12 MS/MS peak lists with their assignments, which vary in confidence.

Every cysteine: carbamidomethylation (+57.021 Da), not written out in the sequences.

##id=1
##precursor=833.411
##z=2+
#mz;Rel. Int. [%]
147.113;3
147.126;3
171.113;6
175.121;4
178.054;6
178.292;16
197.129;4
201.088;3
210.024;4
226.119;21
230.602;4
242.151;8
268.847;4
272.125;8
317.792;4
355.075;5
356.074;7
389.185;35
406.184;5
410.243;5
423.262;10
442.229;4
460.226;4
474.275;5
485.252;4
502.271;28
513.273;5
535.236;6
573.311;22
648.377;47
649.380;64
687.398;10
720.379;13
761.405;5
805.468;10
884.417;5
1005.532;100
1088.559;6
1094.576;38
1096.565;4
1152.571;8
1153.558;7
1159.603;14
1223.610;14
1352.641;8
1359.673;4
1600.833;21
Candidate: VAAAEAM(ox)PFLLECAR as its M+1 isotope, 0.99
Mods: oxidation on M7; Monoisotopic mass: 1663.8062 Da; From protein: Ran-binding protein 6 (Ranbp6, Q8BIV3); Species: Mus musculus; Neutral mass: 1664.807 Da (M+1 peak); Stretches of unproven order: V1-A2, P8-F9, C13-A14
Labelled peaks: 171.113 is b2 | 175.121 is y1 | 242.151 is b3 | 272.125 is int AAE | 406.184 is y3 | 442.229 is b5 | 513.273 is b6 | 535.236 is y4 | 761.405 is y6 | 1005.532 is y8 | 1152.571 is y9 | 1159.603 is y10-CH4SO | 1223.610 is y10 | 1352.641 is y11

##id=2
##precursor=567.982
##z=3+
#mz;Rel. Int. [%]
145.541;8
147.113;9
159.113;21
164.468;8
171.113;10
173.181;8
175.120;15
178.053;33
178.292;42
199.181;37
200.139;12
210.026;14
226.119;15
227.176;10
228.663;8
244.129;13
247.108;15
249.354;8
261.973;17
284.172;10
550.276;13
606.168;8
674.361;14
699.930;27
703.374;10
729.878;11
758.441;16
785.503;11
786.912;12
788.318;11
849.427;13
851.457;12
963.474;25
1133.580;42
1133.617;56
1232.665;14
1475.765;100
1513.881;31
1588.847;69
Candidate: ILDKVGINYW(diox)LAHK, 0.85 or another sequence or form, 0.15
Mods: dioxidation on W10; Monoisotopic mass: 1700.9250 Da; From protein: Alpha-lactalbumin (LALBA, P00711); Species: Bos taurus; Neutral mass: 1700.924 Da; Stretches of unproven order: D3-V5, G6-I7, Y9-L11
Labelled peaks: 147.113 is y1 | 171.113 is int GI | 199.181 is a2 | 227.176 is b2 | 244.129 is int DK | 284.172 is y2 | 674.361 is b11(2+) | 729.878 is y12-NH3(2+) | 849.427 is y6 | 963.474 is y7 | 1133.580 is y9 | 1475.765 is y12 | 1588.847 is y13

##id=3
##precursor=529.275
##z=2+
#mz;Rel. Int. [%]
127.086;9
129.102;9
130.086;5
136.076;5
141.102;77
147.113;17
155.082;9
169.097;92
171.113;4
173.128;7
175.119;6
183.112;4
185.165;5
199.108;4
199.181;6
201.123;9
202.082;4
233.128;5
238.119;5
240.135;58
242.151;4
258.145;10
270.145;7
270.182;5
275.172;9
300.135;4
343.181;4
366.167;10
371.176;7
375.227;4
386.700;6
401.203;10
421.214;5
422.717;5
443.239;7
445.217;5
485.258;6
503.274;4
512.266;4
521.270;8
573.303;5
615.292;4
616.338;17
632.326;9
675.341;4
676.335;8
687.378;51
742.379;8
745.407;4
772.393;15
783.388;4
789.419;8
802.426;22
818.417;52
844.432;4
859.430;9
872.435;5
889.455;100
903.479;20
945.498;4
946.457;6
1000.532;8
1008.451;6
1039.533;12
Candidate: (+26)-AAAMANNLQK, 0.80 or another sequence or form, 0.20
Neutral mass: 1056.535 Da
Labelled peaks: 129.102 is y1-H2O | 130.086 is y1-NH3 | 141.102 is a2 | 147.113 is y1 | 169.097 is b2 | 240.135 is b3 | 242.151 is int LQ | 258.145 is y2-NH3 | 275.172 is y2 | 343.181 is a4 | 371.176 is b4 | 401.203 is y7-NH3(2+) | 616.338 is y5 | 687.378 is y6 | 783.388 is b8 | 818.417 is y7 | 872.435 is y8-NH3 | 889.455 is y8

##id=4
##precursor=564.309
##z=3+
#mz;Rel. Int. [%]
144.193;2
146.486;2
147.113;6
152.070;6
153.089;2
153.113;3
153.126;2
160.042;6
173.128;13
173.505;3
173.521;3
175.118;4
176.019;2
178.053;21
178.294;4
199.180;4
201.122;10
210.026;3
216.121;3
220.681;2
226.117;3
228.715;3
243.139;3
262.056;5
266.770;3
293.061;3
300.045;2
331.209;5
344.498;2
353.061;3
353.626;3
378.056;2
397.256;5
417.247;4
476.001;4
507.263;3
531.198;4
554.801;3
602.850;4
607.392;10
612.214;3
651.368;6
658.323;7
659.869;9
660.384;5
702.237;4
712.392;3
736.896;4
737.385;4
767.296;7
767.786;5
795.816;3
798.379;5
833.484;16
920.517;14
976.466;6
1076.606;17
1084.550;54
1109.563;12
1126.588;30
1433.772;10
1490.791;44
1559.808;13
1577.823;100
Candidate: ISGN(deam)NKGVSPEPIHLK, 0.85 or ISGNN(deam)KGVSPEPIHLK, 0.10
Mods: deamidation on N4; Monoisotopic mass: 1689.9050 Da; From protein: Dynamin-1-like protein (Dnm1l, Q8K1M6); Species: Mus musculus; Neutral mass: 1689.905 Da; Stretches of unproven order: G7-V8, P10-E11, P12-I13, H14-L15
Labelled peaks (top candidate): 147.113 is y1 | 173.128 is a2 | 201.122 is b2 | 397.256 is y3 | 417.247 is y7(2+) | 602.850 is y11(2+) | 607.392 is y5 | 651.368 is y12-NH3(2+) | 659.869 is y12(2+) | 736.896 is y14-H2O(2+) | 737.385 is y14-NH3(2+) | 833.484 is y7 | 920.517 is y8 | 1076.606 is y10 | 1433.772 is y13 | 1490.791 is y14 | 1559.808 is y15-H2O | 1577.823 is y15

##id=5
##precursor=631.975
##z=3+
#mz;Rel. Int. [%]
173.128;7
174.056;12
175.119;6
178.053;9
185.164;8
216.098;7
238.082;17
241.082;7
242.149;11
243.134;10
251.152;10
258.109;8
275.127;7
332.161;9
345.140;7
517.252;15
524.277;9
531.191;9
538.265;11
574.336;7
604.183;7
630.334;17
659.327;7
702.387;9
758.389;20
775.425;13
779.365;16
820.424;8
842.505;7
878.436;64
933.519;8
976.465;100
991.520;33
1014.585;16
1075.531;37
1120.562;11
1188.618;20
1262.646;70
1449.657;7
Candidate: HHEILQW(diox)VLQTDSQQ, 0.90
Mods: dioxidation on W7; Monoisotopic mass: 1892.9017 Da; From protein: Leucine-rich repeat-containing protein 59 (Lrrc59, Q922Q8); Species: Mus musculus; Neutral mass: 1892.903 Da; Stretches of unproven order: E3-I4, Q10-Q15
Labelled peaks: 258.109 is y2-NH3 | 275.127 is b2 | 345.140 is y3-NH3 | 517.252 is b4 | 538.265 is b8(2+) | 630.334 is b5 | 758.389 is b6 | 976.465 is b7 | 1075.531 is b8 | 1188.618 is b9

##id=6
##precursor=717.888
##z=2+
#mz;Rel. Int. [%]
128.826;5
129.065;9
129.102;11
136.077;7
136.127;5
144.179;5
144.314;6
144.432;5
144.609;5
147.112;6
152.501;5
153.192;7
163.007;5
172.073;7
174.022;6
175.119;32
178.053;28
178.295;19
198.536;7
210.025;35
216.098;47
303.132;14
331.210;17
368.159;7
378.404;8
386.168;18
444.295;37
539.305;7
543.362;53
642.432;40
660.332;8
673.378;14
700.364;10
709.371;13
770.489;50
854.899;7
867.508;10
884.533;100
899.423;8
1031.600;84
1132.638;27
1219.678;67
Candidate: TNSTFNQVVLK(fo)R, 0.90
Mods: formylation on K11; Monoisotopic mass: 1433.7627 Da; From protein: Large ribosomal subunit protein eL18 (Rpl18, P35980); Species: Mus musculus; Neutral mass: 1433.761 Da; Stretches of unproven order: T1-N2
Labelled peaks: 175.119 is y1 | 216.098 is b2 | 303.132 is b3 | 331.210 is y2 | 386.168 is b4-H2O | 444.295 is y3 | 543.362 is y4 | 642.432 is y5 | 709.371 is prec-NH3(2+) | 770.489 is y6 | 867.508 is y7-NH3 | 884.533 is y7 | 1031.600 is y8 | 1132.638 is y9 | 1219.678 is y10

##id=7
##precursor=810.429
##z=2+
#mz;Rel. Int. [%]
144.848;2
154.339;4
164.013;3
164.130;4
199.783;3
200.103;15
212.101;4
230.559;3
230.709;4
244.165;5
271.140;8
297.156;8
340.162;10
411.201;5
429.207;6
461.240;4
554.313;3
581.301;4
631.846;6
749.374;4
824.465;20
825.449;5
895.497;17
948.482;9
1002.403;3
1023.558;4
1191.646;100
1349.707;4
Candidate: AQASAPAQAPK(fo)GAQAPK, 0.80 or another sequence or form, 0.20
Neutral mass: 1618.843 Da
Labelled peaks: 200.103 is b2 | 244.165 is y2 | 271.140 is b3 | 297.156 is int PAQ | 340.162 is b4-H2O | 411.201 is b5-H2O | 429.207 is b5 | 581.301 is int PK(fo)GAQA | 631.846 is y13(2+) | 824.465 is y8 | 895.497 is y9 | 1023.558 is y10 | 1191.646 is y12 | 1349.707 is y14

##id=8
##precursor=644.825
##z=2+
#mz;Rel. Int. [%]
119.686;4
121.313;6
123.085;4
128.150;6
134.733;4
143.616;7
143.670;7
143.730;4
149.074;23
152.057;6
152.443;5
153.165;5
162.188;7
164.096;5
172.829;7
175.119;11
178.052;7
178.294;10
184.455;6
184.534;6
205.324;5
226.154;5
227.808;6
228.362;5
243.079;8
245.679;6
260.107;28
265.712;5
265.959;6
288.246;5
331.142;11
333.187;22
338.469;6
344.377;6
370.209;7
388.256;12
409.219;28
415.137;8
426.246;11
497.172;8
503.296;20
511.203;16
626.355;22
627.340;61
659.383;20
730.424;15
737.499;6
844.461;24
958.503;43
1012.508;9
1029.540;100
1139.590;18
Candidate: MQANNAK(fo)AVSAR, 0.90
Mods: formylation on K7; Monoisotopic mass: 1287.6354 Da; From protein: Large ribosomal subunit protein eL29 (Rpl29, P47915); Species: Mus musculus; Neutral mass: 1287.635 Da; Stretches of unproven order: M1-Q2, A8-V9, S10-A11
Labelled peaks: 175.119 is y1 | 243.079 is b2-NH3 | 260.107 is b2 | 331.142 is b3 | 333.187 is y3 | 503.296 is y5 | 659.383 is y6 | 730.424 is y7 | 844.461 is y8 | 958.503 is y9 | 1012.508 is y10-NH3 | 1029.540 is y10 | 1139.590 is y11-H2O

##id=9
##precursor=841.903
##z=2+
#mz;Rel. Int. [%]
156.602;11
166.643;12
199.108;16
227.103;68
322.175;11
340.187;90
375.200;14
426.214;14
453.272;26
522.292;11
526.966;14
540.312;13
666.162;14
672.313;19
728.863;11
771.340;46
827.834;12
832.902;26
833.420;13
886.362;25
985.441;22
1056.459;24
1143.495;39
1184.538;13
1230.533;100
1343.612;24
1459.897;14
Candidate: (+26)-EALLSSAVDHGSDEAR, 0.85 or another sequence or form, 0.15
Mods: an acetaldehyde adduct on the N-terminus; Monoisotopic mass: 1681.7907 Da; From protein: T-complex protein 1 subunit beta (Cct2, P80314); Species: Mus musculus; Neutral mass: 1681.791 Da; Stretches of unproven order: E1-A2, H10-D13, E14-R16
Labelled peaks: 199.108 is a2 | 227.103 is b2 | 322.175 is b3-H2O | 340.187 is b3 | 375.200 is y3 | 453.272 is b4 | 522.292 is b5-H2O | 540.312 is b5 | 672.313 is y13(2+) | 728.863 is y14(2+) | 771.340 is y7 | 832.902 is prec-H2O(2+) | 886.362 is y8 | 985.441 is y9 | 1056.459 is y10 | 1143.495 is y11 | 1230.533 is y12 | 1343.612 is y13

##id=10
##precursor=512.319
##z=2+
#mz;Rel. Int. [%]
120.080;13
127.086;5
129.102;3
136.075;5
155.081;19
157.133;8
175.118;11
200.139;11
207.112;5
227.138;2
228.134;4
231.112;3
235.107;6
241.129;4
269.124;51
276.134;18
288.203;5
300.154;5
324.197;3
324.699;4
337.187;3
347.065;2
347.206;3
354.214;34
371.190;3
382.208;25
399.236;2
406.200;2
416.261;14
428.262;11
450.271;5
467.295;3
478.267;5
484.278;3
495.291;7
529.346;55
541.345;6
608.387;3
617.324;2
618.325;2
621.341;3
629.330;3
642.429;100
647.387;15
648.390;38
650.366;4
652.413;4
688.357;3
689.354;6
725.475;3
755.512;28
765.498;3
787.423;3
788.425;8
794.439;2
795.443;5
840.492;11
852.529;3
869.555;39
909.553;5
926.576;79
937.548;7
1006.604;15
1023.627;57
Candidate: PGNILLQLR, 0.99
Mods: none; Monoisotopic mass: 1022.6237 Da; From protein: Short transient receptor potential channel 4-associated protein (Trpc4ap, Q9JLV2); Species: Mus musculus; Neutral mass: 1022.623 Da; Stretches of unproven order: none
Labelled peaks: 127.086 is a2 | 155.081 is b2 | 175.118 is y1 | 200.139 is int NI-CO | 228.134 is int NI | 241.129 is a3 | 269.124 is b3 | 288.203 is y2 | 354.214 is a4 | 382.208 is b4 | 399.236 is y3-NH3 | 416.261 is y3 | 467.295 is a5 | 478.267 is b5-NH3 | 495.291 is b5 | 529.346 is y4 | 642.429 is y5 | 755.512 is y6 | 852.529 is y7-NH3 | 869.555 is y7 | 909.553 is y8-NH3 | 926.576 is y8 | 1023.627 is prec

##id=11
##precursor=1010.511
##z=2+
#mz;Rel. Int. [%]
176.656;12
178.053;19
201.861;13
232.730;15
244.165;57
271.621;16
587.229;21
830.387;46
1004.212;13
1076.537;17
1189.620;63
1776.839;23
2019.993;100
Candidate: ALAQEQGQHLIPWMGDPK as its M+1 isotope, 0.60 or another sequence or form, 0.40
Neutral mass: 2019.007 Da (M+1 peak)
Labelled peaks: 244.165 is y2 | 587.229 is int PWMGD | 830.387 is y7 | 1076.537 is b10 | 1189.620 is b11

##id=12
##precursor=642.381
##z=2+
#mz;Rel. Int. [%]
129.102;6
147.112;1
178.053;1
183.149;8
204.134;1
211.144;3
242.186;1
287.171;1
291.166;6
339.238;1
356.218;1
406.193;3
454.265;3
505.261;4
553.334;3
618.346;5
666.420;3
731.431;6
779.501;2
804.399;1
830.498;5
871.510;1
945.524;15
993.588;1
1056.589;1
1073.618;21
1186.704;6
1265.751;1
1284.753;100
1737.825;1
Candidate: PLKDVIIVDSGK, 0.99
Mods: none; Monoisotopic mass: 1282.7497 Da; From protein: Peptidyl-prolyl cis-trans isomerase B (Ppib, P24369); Species: Mus musculus; Neutral mass: 1282.747 Da; Stretches of unproven order: none
Labelled peaks: 129.102 is y1-H2O | 147.112 is y1 | 183.149 is a2 | 204.134 is y2 | 211.144 is b2 | 242.186 is int LK | 291.166 is y3 | 339.238 is b3 | 406.193 is y4 | 454.265 is b4 | 505.261 is y5 | 553.334 is b5 | 618.346 is y6 | 666.420 is b6 | 731.431 is y7 | 779.501 is b7 | 830.498 is y8 | 945.524 is y9 | 993.588 is b9 | 1056.589 is y10-NH3 | 1073.618 is y10 | 1186.704 is y11

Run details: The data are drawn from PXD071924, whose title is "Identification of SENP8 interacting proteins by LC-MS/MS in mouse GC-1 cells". The biological source of the sample is Mus musculus. Digestion enzyme: trypsin. The peptides were measured on Orbitrap Fusion Lumos. Fragment peaks have been charge-reduced to 1+ wherever their charge could be determined.